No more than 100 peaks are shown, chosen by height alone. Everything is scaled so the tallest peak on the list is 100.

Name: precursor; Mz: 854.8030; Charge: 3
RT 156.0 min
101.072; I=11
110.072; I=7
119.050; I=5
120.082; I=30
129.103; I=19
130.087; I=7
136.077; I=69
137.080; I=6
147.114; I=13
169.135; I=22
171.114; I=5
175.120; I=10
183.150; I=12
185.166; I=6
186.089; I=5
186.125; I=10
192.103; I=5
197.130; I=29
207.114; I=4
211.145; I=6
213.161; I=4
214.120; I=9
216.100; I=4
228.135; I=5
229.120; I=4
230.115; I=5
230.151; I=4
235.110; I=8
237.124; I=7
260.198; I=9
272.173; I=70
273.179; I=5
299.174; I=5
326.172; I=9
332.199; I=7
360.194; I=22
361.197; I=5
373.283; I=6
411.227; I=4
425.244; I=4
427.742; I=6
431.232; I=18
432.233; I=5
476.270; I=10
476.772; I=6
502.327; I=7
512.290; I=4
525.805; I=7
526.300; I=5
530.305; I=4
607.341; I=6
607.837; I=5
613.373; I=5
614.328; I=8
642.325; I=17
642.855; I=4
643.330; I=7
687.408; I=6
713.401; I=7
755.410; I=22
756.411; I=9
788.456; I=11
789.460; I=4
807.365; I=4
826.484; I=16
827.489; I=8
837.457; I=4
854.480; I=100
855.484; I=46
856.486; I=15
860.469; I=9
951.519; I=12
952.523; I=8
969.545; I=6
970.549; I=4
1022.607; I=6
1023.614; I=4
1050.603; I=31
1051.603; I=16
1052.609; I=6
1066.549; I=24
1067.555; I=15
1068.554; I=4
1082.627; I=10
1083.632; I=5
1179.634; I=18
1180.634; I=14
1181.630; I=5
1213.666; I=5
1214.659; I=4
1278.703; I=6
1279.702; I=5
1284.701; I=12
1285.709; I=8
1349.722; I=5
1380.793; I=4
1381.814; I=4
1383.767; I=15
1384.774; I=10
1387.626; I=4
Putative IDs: {"RQIEDLVPVYAVLDYTNAEIIK": "99%"}
Chemical formula: C117H188N28O36
Monoisotopic mass: 2561.3741 Da
Explained intensity: 48%
Backbone bonds with an ion: 15 of 21
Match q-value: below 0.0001
Protein match: Acetolactate synthase regulatory subunit (ILV6, A0A1D8PLB7)
Protein positions: 134-155
Organism: Candida albicans
Annotation:
m/z 136.077: immonium Y
m/z 1050.603: b9
m/z 1066.549: y9
m/z 755.410: b6
m/z 360.194: internal PVY
m/z 129.103: y1-H2O
m/z 431.232: internal PVYA
m/z 1179.634: y10
m/z 642.325: b5
m/z 1051.603: b9 13C
m/z 1067.555: y9 13C
m/z 1383.767: b12
m/z 1180.634: y10 13C
m/z 147.114: y1
m/z 1284.701: b11
m/z 788.456: y7
m/z 101.072: immonium Q
m/z 1384.774: b12 13C
m/z 476.270: b8^2
m/z 756.411: b6 13C
m/z 260.198: y2
m/z 1285.709: b11 13C
m/z 614.328: a5
m/z 643.330: b5 13C
m/z 525.805: b9^2
m/z 130.087: y1-NH3
m/z 502.327: y4
m/z 427.742: b7^2
m/z 1022.607: a9
m/z 373.283: y3
m/z 607.341: b10^2
m/z 687.408: y6
m/z 1278.703: y11
m/z 1052.609: b9 13C2
m/z 137.080: immonium Y 13C
m/z 476.772: b8^2 13C
m/z 361.197: internal PVY 13C
m/z 1213.666: b10
m/z 432.233: internal PVYA 13C
m/z 1279.702: y11 13C
m/z 607.837: b10^2 13C
m/z 1181.630: y10 13C2
m/z 425.244: internal DLVP
m/z 1023.614: a9 13C
m/z 1068.554: y9 13C2
m/z 789.460: y7 13C
m/z 837.457: b7-NH3
m/z 1214.659: b10 13C
m/z 642.855: b11^2

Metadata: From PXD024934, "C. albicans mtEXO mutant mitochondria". The sample is from Candida albicans. Sample details: material: isolated mitochondria; extract: FASP trypsin digest. Digestion enzyme: trypsin. The mass spectrometer used was LTQ Orbitrap Elite, with HCD as the fragmentation method.